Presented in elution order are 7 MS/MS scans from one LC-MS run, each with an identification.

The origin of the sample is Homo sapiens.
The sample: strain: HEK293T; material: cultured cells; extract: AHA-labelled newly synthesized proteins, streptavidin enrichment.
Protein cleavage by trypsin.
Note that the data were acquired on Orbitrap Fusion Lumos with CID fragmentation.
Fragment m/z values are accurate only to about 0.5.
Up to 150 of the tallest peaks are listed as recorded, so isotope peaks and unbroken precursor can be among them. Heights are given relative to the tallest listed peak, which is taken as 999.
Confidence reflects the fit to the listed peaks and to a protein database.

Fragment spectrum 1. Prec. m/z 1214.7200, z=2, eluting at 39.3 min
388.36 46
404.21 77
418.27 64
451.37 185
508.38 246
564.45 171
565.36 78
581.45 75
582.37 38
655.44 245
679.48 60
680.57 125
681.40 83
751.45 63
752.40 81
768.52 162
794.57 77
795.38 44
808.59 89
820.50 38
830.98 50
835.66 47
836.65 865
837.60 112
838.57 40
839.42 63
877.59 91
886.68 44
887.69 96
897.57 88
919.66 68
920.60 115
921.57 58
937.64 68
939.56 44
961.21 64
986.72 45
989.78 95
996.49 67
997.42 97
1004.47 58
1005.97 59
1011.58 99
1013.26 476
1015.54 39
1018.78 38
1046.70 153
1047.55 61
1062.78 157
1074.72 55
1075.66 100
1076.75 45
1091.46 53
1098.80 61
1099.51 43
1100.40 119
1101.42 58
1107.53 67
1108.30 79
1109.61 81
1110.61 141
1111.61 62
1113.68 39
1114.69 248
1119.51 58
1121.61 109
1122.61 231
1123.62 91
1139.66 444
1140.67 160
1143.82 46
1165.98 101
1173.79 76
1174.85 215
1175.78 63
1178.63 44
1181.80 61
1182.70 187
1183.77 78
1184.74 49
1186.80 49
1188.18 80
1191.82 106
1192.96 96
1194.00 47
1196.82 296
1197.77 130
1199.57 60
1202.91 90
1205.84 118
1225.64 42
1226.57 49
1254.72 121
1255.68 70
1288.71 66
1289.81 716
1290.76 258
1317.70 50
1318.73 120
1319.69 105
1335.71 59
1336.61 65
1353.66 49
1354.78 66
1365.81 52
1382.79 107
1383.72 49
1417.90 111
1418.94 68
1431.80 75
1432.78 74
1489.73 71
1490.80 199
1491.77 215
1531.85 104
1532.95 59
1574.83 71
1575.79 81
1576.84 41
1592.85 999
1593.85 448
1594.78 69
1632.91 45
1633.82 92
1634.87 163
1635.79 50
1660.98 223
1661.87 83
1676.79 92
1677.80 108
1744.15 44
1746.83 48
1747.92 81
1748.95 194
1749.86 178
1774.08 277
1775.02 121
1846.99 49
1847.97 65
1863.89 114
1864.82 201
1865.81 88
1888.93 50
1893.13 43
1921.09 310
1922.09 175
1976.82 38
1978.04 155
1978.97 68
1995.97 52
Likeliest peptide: [TMTpro]-VK[TMTpro]PLQDQNELFGK[TMTpro], probability 0.99
Explained intensity: 51%
Protein match: Splicing factor 3A subunit 3 (SF3A3, Q12874)
Stretches of unproven order: P3-L4
Marked peaks: y1 (451.37), y2 (508.38), y3 (655.44), y4 (768.52), y5 (897.57), y6 (1011.58), y7 (1139.66), y8 (1254.72), y9 (1382.79), y11 (1592.85), y12^2 (1013.26), b2 (836.65), b4 (1046.70), b5 (1174.85), b6 (1289.81), b7 (1417.90), b8 (1531.85), b9 (1660.98), b10 (1774.08), b10^2 (887.69), b11 (1921.09), b12 (1978.04), b12^2 (989.78), y4-17 (751.45), y7-17 (1122.61), y9-17 (1365.81), y11-18 (1574.83), a2 (808.59), a4 (1018.78), a11 (1893.13), precursor-18^2 (1205.84), b2 isotope (837.60), b4 isotope (1047.55), y7-17 isotope (1123.62), y7 isotope (1140.67), b5 isotope (1175.78), y8 isotope (1255.68), b6 isotope (1290.76), y9 isotope (1383.72), b7 isotope (1418.94), b8 isotope (1532.95), y11 isotope (1593.85), b9 isotope (1661.87), b10 isotope (1775.02), b11 isotope (1922.09), b12 isotope (1978.97)

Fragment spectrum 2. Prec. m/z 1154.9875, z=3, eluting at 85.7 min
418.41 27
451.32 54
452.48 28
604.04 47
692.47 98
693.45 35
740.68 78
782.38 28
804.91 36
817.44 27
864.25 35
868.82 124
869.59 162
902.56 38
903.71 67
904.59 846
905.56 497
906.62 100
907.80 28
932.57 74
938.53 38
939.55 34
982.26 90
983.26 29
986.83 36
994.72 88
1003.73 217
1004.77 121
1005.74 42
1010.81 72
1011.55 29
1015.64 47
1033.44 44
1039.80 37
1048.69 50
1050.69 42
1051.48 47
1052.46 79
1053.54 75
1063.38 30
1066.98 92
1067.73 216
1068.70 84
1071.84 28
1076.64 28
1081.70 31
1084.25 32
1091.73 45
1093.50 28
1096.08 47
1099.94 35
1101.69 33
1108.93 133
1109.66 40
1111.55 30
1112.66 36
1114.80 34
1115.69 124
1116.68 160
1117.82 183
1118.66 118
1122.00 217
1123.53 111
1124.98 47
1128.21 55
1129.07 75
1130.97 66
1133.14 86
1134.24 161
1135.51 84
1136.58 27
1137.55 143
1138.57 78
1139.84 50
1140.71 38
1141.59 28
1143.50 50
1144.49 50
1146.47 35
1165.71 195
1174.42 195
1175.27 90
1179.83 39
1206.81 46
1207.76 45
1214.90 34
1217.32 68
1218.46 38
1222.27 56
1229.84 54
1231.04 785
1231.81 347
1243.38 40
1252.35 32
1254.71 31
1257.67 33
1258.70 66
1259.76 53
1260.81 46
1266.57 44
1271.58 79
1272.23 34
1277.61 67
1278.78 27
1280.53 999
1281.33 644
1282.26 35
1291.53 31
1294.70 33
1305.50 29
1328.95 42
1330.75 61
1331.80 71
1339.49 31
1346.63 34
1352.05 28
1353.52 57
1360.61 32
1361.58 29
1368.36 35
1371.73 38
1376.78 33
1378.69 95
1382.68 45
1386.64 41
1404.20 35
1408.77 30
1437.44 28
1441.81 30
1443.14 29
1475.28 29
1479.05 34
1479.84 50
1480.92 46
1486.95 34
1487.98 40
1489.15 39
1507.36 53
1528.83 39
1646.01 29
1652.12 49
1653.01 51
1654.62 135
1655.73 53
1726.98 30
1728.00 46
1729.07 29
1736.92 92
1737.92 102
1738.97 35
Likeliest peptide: [TMTpro]-TGVK[TMTpro]PDASDQEPEGLTLLVPDIQK[TMTpro], probability 0.99
Explained intensity: 39%
Protein match: Dual E2 ubiquitin-conjugating enzyme/E3 ubiquitin-protein ligase BIRC6 (BIRC6, Q9NR09)
Stretches of unproven order: T1-K4, A7-D9, Q10-E11, P12-E13, G14-L15, P20-D21, I22-Q23
Marked peaks: y1 (451.32), y3 (692.47), y5 (904.59), y6 (1003.73), y7 (1116.68), y8 (1229.84), y13 (1726.98), b4 (994.72), b5 (1091.73), b6 (1206.81), b9 (1479.84), b11 (1736.92), b11^2 (868.82), b13^2 (982.26), b15^2 (1066.98), b16^2 (1117.82), b17^2 (1174.42), b18^2 (1231.04), b19^2 (1280.53), y3 isotope (693.45), y5 isotope (905.56), y6 isotope (1004.77), b9 isotope (1480.92), b11 isotope (1737.92)

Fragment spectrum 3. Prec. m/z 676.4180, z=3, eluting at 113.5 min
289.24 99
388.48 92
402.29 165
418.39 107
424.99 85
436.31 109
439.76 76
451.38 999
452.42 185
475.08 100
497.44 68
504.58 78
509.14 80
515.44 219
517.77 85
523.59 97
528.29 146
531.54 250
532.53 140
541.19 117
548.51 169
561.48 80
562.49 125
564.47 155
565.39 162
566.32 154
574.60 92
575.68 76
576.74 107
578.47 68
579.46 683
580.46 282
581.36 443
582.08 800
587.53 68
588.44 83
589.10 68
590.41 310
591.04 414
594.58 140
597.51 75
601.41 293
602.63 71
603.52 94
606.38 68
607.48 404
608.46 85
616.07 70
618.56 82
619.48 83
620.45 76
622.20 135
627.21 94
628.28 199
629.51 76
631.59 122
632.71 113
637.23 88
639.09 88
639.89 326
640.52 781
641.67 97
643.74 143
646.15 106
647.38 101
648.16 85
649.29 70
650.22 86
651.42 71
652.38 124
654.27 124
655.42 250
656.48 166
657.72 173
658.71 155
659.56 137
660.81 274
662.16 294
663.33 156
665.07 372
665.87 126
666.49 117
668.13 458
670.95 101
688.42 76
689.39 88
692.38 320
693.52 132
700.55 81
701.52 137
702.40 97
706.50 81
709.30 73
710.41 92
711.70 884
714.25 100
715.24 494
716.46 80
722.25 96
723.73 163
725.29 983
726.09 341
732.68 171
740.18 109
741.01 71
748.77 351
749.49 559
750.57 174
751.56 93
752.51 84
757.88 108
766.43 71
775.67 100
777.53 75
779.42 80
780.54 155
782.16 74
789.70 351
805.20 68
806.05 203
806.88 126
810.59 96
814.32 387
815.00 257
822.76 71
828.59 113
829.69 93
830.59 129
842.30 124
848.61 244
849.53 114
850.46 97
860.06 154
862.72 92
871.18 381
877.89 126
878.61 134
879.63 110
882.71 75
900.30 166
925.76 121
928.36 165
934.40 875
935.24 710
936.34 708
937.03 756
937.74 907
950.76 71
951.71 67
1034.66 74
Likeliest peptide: [TMTpro]-TFLLVDSVVGIQK[TMTpro], probability 0.90
Explained intensity: 19%
Protein match: GTP-binding protein 8 (GTPBP8, Q8N3Z3)
Stretches of unproven order: T1-L3, S7-V8
Marked peaks: y1 (451.38), y2 (579.46), y3 (692.38), y4 (749.49), y5 (848.61), y7 (1034.66), b3 (666.49), b4 (779.42), b5 (878.61), b6^2 (497.44), b8^2 (590.41), b9^2 (639.89), b11^2 (725.29), y1 isotope (452.42), y2 isotope (580.46), y3 isotope (693.52), y4 isotope (750.57), y5 isotope (849.53)

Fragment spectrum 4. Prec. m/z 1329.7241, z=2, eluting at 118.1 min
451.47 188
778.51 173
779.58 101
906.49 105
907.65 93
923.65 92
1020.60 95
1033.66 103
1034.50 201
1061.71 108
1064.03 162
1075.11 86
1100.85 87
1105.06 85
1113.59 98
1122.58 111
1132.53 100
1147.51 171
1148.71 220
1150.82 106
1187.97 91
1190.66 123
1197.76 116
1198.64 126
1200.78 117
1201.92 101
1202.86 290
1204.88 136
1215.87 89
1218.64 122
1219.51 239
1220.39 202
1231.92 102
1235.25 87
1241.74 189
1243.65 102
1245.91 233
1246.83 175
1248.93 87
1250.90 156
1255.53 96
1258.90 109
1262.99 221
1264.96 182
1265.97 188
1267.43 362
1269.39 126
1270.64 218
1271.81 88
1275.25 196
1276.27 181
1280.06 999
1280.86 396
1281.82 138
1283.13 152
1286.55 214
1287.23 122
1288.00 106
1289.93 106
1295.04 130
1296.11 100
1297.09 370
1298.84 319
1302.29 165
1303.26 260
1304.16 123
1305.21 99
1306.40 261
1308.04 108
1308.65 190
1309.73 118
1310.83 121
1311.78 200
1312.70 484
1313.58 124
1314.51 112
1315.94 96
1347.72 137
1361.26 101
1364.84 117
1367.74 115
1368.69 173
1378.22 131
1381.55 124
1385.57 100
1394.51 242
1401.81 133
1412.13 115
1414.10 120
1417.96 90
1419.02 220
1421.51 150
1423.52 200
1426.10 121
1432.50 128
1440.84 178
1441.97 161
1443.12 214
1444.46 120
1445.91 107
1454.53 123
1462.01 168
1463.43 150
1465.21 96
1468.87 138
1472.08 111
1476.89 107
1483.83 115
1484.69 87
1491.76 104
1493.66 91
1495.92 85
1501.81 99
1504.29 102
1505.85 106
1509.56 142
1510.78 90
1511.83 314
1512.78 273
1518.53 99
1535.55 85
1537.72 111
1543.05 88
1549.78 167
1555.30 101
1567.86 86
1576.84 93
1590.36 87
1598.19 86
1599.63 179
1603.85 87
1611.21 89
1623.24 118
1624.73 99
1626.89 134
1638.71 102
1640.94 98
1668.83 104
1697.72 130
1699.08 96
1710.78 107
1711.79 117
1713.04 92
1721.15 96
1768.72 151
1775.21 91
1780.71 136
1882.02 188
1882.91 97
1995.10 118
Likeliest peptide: [TMTpro]-DVMQQQLAEYQELLDVK[TMTpro], probability 0.90
Explained intensity: 12%
Protein match: Lamin-B2 (LMNB2, Q03252)
Stretches of unproven order: D1-Q5, E12-V16
Marked peaks: y1 (451.47), y6 (1020.60), y7 (1148.71), y8 (1311.78), y9 (1440.84), y10 (1511.83), y11 (1624.73), b5 (906.49), b6 (1034.50), b7 (1147.51), b8 (1218.64), b9 (1347.72), b11 (1638.71), y4 or b4 (778.51), y9 isotope (1441.97), y10 isotope (1512.78)

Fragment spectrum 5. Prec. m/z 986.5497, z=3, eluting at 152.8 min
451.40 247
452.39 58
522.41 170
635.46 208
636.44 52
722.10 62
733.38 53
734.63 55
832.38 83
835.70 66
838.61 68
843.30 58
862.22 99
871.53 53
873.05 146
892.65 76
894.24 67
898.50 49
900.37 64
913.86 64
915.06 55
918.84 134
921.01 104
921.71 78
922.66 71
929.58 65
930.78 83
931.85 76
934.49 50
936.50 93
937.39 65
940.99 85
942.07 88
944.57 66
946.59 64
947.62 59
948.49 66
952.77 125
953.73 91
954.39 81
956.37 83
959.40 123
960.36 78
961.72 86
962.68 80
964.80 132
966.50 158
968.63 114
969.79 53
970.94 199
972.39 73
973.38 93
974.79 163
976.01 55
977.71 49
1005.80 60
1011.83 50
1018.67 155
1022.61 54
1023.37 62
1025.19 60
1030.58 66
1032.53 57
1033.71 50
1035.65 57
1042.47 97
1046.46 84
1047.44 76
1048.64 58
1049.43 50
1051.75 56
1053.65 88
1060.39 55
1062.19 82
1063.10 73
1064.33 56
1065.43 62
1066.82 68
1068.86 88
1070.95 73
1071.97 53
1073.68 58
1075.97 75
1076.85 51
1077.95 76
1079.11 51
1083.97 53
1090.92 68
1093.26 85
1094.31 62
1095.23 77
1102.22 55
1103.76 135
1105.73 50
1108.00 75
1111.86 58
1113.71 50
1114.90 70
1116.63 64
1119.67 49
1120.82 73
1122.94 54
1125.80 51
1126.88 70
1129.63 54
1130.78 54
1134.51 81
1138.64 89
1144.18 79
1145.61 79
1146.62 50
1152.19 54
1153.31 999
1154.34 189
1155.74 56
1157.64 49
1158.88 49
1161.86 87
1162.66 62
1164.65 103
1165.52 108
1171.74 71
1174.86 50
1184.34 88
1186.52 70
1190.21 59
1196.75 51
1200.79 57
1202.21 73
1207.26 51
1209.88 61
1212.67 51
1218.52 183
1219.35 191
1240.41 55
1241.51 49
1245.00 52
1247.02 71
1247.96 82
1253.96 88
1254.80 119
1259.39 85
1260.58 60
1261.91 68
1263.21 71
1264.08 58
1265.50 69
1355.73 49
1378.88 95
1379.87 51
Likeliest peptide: [TMTpro]-TTPYQVAAEISQELAESTVIAK[TMTpro], probability 0.90
Explained intensity: 22%
Protein match: Threonine--tRNA ligase 2, cytoplasmic (TARS3, A2RTX5)
Stretches of unproven order: T1-I10, S11-E13
Marked peaks: y1 (451.40), y2 (522.41), y3 (635.46), y4 (734.63), y5 (835.70), y7 (1051.75), b10 (1378.88), b13^2 (862.22), b14^2 (918.84), b15^2 (954.39), b16^2 (1018.67), b17^2 (1062.19), b18-18^2 (1103.76), b19-18^2 (1153.31), y1 isotope (452.39), y3 isotope (636.44), b10 isotope (1379.87)

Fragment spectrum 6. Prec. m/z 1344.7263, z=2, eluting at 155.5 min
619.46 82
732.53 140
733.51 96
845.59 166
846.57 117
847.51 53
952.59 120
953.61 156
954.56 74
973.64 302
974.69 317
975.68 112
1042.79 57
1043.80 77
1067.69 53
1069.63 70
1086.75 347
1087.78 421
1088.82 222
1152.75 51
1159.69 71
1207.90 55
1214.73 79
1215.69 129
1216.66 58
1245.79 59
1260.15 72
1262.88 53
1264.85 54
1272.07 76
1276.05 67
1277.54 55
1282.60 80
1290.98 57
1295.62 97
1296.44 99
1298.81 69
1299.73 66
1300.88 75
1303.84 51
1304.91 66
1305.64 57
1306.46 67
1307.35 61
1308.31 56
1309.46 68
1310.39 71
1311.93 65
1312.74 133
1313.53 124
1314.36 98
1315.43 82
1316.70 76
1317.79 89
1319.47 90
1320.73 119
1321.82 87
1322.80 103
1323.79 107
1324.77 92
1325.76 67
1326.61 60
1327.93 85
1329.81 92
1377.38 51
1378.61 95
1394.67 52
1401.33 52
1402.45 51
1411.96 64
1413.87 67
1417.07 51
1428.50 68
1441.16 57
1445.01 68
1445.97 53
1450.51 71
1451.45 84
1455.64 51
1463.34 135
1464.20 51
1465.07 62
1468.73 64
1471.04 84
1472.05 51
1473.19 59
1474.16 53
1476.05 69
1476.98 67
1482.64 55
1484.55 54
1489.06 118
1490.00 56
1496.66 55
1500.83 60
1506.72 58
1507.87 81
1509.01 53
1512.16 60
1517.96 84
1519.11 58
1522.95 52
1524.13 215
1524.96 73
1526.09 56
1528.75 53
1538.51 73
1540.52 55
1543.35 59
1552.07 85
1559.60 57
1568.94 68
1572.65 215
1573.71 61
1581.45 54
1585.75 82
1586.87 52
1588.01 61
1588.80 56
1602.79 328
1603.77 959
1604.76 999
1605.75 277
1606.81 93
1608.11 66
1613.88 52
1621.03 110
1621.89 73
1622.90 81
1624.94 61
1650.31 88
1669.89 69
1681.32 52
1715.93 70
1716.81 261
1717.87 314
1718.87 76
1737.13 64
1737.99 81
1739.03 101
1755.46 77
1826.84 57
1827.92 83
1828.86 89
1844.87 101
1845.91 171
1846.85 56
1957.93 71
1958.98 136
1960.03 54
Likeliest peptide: [TMTpro]-VTNLLQLPQYFDLEIYTTGR, probability 0.90
Explained intensity: 13%
Protein match: Cohesin subunit SA-2 (STAG2, Q8N3U4)
Stretches of unproven order: V1-N3, P8-Q9, L13-R20
Marked peaks: y8 (952.59), y9 (1067.69), y10 (1214.73), y13 (1602.79), y14 (1715.93), b3 (619.46), b4 (732.53), b5 (845.59), b6 (973.64), b7 (1086.75), b9 (1311.93), b12 (1737.13), b7-17 (1069.63), b12 isotope (1737.99)

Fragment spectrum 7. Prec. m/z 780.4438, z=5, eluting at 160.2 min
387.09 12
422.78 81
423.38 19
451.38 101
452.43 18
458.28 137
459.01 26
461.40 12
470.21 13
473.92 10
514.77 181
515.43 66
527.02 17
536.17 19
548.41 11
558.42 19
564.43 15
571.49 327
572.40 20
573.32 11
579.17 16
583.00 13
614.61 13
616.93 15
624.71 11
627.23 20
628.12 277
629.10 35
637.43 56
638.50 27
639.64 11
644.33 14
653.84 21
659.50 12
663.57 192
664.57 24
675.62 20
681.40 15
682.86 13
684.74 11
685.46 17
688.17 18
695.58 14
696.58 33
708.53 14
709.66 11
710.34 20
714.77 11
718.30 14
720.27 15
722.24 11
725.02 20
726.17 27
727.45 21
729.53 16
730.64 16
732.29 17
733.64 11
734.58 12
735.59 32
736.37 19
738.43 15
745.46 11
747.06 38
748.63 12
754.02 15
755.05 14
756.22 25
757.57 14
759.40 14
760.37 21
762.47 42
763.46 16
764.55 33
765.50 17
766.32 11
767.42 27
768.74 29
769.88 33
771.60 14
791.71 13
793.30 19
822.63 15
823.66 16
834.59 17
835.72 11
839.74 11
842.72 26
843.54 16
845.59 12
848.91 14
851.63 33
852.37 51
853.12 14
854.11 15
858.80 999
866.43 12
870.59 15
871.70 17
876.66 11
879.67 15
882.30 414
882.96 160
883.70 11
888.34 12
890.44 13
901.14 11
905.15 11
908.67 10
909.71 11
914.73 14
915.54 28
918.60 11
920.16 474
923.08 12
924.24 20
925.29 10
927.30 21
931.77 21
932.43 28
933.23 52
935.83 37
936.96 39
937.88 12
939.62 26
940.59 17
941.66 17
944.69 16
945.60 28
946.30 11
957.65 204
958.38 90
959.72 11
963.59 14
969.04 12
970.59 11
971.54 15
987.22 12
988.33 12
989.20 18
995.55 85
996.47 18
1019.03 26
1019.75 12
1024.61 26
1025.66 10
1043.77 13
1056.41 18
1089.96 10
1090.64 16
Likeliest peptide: [TMTpro]-GPVTNAAILLAPVSMLSSDFRPSLPLPHFNK[TMTpro], probability 0.95
Explained intensity: 56%
Protein match: WD repeat-containing protein 18 (WDR18, Q9BV38)
Stretches of unproven order: G1-A6, P12-N30
Marked peaks: y1 (451.38), y20^3 (858.80), y21^3 (882.30), y22^3 (920.16), y23^3 (957.65), y24^3 (995.55), b6^2 (422.78), b7 (915.54), b7^2 (458.28), b8^2 (514.77), b9^2 (571.49), b10^2 (628.12), b11^2 (663.57), y1 isotope (452.43)